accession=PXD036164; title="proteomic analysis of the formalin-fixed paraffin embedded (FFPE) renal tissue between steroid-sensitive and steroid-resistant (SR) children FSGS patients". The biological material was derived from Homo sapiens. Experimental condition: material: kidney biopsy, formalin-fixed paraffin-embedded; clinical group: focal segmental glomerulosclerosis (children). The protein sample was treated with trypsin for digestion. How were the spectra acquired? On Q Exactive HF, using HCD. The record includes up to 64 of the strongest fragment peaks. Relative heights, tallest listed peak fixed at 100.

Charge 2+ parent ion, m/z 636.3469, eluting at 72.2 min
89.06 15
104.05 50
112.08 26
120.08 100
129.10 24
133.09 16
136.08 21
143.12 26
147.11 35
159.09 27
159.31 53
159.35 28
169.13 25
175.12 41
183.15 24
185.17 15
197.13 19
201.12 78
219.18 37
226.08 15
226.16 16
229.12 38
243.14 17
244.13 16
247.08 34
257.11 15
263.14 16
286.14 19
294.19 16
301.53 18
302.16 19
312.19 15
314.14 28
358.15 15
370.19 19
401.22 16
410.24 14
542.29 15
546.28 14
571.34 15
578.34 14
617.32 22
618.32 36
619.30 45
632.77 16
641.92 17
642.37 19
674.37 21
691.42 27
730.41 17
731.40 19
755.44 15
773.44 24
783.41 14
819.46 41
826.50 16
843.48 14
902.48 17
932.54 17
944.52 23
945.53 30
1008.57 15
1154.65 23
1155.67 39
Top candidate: no reliable match
Observed mass: 1270.679 Da